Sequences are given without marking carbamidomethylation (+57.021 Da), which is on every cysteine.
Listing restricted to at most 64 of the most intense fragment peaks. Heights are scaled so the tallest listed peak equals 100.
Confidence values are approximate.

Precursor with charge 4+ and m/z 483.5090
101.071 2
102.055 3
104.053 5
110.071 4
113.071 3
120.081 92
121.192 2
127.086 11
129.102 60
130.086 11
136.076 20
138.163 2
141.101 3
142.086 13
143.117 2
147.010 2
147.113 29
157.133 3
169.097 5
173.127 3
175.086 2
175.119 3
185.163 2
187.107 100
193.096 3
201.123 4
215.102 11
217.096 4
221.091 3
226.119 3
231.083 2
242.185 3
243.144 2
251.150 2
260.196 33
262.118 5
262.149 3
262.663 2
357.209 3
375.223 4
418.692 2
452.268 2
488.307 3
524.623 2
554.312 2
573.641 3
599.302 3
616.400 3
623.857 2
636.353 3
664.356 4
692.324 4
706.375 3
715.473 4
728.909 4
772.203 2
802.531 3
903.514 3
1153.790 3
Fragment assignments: 104.053 is immonium M, 120.081 is immonium F, 129.102 is y1-H2O, 130.086 is y1-NH3, 136.076 is immonium Y, 147.113 is y1, 187.107 is a2, 193.096 is int GY-CO, 215.102 is b2, 221.091 is int GY, 242.185 is y2-H2O, 243.144 is int NK, 260.196 is y2, 262.118 is int FN, 357.209 is y3-H2O, 375.223 is y3, 452.268 is y8^2, 488.307 is y4, 554.312 is y10^2, 616.400 is y5, 664.356 is y12^2, 715.473 is y6
First choice: DVFNKGYGFGMVKIDLK (confidence 99%)
Modifications: none | Calculated monoisotopic mass: 1930.0023 Da | Matched intensity: 77% | Bonds covered: 10 of 16 | Protein match: Non-selective voltage-gated ion channel VDAC3 (VDAC3, Q9Y277) | Location: 16-32 | Residues whose order the peaks leave open: D1-V2, F3-K5, G6-Y7, G8-F9, G10-M11

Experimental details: Organism: Homo sapiens. Recorded for this sample: material: ejaculated spermatozoa. Protein cleavage by trypsin. Ions fragmented via HCD.